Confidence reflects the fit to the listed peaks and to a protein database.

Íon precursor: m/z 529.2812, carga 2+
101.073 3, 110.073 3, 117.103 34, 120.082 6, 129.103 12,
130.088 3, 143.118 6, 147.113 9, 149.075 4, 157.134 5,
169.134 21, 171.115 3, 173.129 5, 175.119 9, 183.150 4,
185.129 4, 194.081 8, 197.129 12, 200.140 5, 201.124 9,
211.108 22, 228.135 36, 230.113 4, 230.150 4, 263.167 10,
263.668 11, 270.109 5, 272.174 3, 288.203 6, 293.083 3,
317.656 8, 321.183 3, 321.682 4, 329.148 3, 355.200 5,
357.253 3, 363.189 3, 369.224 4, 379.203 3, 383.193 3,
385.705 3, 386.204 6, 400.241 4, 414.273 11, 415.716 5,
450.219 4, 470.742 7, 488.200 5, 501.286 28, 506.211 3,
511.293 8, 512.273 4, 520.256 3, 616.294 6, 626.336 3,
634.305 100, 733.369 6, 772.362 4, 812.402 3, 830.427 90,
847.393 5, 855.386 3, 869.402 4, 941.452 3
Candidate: VQPVPSSSEK, 99%
Molecular formula: C45H76N12O17; Calculated mass: 1056.5451 Da; Mass error: +2.6 ppm; Bond coverage: 6 of 9; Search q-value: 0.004; Source protein: Cytoplasmic linker associated protein 1 (CLASP1, A0A8V0ZK56); Position in protein: 716-725; Organism: Gallus gallus; Residues the ladder does not order: V1-Q2, P5-S6, S8-E9
Fragment ions: 129.103 y1-H2O | 130.088 y1-NH3 | 147.113 y1 | 169.134 internal PV-CO | 197.129 internal PV | 200.140 a2 | 211.108 b2-NH3 | 228.135 b2 | 317.656 y6(2+) | 363.189 y3 | 415.716 y8(2+) | 450.219 y4 | 470.742 y9-H2O(2+) | 488.200 internal PSSSE | 616.294 y6-H2O | 634.305 y6 | 733.369 y7 | 830.427 y8 | 941.452 y9-NH3

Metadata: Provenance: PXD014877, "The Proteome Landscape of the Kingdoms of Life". Recorded for this sample: organism: Gallus gallus; fraction: high-pH fraction 7. Protease used: trypsin. The spectra come from Q Exactive, and fragmentation was by HCD.